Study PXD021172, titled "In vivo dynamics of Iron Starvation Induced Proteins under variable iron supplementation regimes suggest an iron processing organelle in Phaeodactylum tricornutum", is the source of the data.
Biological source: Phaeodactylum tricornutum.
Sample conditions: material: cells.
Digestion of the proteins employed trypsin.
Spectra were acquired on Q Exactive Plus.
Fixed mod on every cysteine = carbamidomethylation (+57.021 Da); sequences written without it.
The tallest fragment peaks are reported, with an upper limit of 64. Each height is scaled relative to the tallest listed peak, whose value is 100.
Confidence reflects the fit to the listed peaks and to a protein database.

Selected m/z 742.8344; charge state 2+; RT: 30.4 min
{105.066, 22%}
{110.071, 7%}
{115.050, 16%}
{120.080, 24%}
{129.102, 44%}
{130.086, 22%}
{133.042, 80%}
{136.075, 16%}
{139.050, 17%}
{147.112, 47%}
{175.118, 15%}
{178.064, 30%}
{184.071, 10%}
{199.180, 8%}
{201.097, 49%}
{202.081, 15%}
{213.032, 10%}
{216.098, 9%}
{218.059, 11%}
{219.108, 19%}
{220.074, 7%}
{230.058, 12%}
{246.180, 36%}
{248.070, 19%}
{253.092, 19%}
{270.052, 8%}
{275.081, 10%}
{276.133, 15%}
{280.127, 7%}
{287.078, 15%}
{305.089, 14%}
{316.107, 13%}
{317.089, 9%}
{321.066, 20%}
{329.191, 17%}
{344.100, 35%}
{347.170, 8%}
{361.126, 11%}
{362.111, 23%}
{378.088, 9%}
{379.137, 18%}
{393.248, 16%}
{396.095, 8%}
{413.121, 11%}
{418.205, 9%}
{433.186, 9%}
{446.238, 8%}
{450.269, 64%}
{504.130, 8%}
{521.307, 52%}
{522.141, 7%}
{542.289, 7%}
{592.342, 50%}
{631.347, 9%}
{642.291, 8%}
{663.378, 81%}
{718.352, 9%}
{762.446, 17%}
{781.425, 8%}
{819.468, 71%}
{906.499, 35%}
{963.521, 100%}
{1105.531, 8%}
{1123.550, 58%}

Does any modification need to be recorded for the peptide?
None.

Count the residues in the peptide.
The peptide is 16 residues long.

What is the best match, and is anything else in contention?
- GGSCCGSGVAAAGFVK - 0.99

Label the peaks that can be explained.
b2 115.05 | immonium F 120.08 | y1-H2O 129.10 | y1-NH3 130.09 | immonium C(cam) 133.04 | y1 147.11 | b3-H2O 184.07 | b3 202.08 | int CG 218.06 | int SC-CO 220.07 | int SC-H2O 230.06 | y2 246.18 | int SC 248.07 | int AGF 276.13 | int GSC-H2O 287.08 | int GSC 305.09 | int CC 321.07 | b4-H2O 344.10 | int AAGF 347.17 | b4 362.11 | int CCG 378.09 | y3 393.25 | y4 450.27 | b5-H2O 504.13 | y5 521.31 | b5 522.14 | y6 592.34 | y13++ 642.29 | y7 663.38 | y8 762.45 | y9 819.47 | y10 906.50 | y11 963.52 | y12-H2O 1105.53 | y12 1123.55

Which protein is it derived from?
Limiting CO2-inducible protein B/C beta carbonyic anhydrase domain-containing protein (pt32401, A0A173M023), residues 169 to 184; the same sequence is also encoded elsewhere (other genes: 1).

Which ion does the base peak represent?
The peak at m/z 963.521 is the ion y11, which here means the last 11 residues (GSGVAAAGFVK), charge 1+.

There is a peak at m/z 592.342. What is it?
m/z 592.342: y6, the last 6 residues (AAGFVK), charge 1+.

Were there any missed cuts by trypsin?
Zero missed sites.